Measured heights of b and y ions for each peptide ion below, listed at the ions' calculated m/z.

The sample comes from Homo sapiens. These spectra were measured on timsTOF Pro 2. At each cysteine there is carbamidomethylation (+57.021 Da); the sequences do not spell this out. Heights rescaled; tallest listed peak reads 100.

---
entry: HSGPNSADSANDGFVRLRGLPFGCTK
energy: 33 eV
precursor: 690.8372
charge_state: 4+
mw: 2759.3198
Mz: [225.098,247.111,282.120,379.172,383.659,408.191,427.175,465.213,493.215,580.247,612.281,651.284,652.866,709.334,766.311,804.446,822.418,853.344,861.959,879.439,918.981,924.381,954.499,998.015,1055.529,1091.047,1134.563,1153.450,1191.585,1240.111]
ab: [63,49,32,18,28,24,51,21,18,35,26,42,32,46,73,100,18,28,24,14,18,27,18,22,39,24,38,31,2,20]
ion: ["b(2)","b(5)^2+","b(3)","b(4)","b(8)^2+","y(3)","b(9)^2+","y(4)","b(5)","b(6)","y(5)","b(7)","y(11)^2+","y(6)","b(8)","y(14)^2+","y(7)","b(9)","y(15)^2+","y(8)","y(16)^2+","b(10)","y(17)^2+","y(18)^2+","y(19)^2+","y(20)^2+","y(21)^2+","b(12)","y(22)^2+","y(23)^2+"]

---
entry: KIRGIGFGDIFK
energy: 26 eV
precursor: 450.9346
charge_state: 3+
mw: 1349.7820
Mz: [294.181,472.769,522.292,568.393,579.314,625.414,944.531]
ab: [82,100,57,71,80,83,62]
ion: ["y(2)","b(9)^2+","y(4)","b(5)","y(5)","b(6)","b(9)"]

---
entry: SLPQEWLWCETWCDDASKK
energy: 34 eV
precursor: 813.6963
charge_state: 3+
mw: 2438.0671
Mz: [505.224,555.277,555.748,620.269,663.331,793.324,823.361,849.866,854.441,942.906,1007.427,1009.441,1071.456,1110.488,1119.983]
ab: [43,100,86,90,31,96,75,68,6,91,39,76,56,72,79]
ion: ["y(8)^2+","b(5)","y(9)^2+","y(10)^2+","y(6)","y(12)^2+","y(7)","y(13)^2+","b(7)","y(14)^2+","y(15)^2+","y(8)","y(16)^2+","y(9)","y(17)^2+"]

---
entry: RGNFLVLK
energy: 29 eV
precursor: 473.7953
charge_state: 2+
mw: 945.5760
Mz: [260.197,328.173,359.265,472.349,475.241,588.325,619.418,687.394,790.482,800.478]
ab: [41,33,32,19,94,100,30,94,23,52]
ion: ["y(2)","b(3)","y(3)","y(4)","b(4)","b(5)","y(5)","b(6)","y(7)","b(7)"]